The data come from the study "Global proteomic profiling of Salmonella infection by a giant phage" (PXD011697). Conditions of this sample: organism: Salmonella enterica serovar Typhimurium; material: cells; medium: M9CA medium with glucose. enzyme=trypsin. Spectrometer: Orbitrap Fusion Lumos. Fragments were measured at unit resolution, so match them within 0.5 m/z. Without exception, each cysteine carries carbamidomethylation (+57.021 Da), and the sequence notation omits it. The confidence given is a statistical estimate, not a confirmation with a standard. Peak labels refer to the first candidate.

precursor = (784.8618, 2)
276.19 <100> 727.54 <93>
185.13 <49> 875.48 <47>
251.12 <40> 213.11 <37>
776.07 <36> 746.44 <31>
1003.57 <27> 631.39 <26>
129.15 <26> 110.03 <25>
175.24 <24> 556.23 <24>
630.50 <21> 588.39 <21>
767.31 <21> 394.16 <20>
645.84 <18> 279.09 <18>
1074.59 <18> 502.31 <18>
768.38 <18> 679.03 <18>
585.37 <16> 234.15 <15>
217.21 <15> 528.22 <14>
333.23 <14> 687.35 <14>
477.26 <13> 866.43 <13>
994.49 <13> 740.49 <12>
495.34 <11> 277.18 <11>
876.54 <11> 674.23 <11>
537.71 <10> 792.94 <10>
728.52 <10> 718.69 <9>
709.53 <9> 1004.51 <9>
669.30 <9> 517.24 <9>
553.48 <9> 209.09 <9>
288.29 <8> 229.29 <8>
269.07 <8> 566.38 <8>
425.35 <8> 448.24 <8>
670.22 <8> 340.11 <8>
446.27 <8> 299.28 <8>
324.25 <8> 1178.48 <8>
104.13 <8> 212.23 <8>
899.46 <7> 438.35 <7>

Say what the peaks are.
y1 +R (175.24); y3 +SA (333.23); y4 +L (446.27); y5 +A (517.24); y6 +N (631.39); y7 +D (746.44); y8 +E (875.48); y8++ (438.35); y9 +K (1003.57); y9++ (502.31); y10 +A (1074.59); y11++ +T (588.39); y12++ +D (645.84); y13++ +Y (727.54); b2 +DY (279.09); b3 +D (394.16); b4 +T (495.34); b5 +A (566.38); b4-H2O (477.26); a2 (251.12); prec-H2O++ (776.07); y8 13C (876.54); y9 13C (1004.51)

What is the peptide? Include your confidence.
DYDTAKEDNALSAR, probability 99%

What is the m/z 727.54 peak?
Peak m/z 727.54 -> y13++: the last 13 residues (YDTAKEDNALSAR), charge 2+.

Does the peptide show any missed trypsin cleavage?
Total missed: 1 (after K6).

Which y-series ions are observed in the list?
y1, y3, y4, y5, y6, y7, y8, y9, y10, y11, y12 and y13.

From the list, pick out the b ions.
b2, b3, b4 and b5.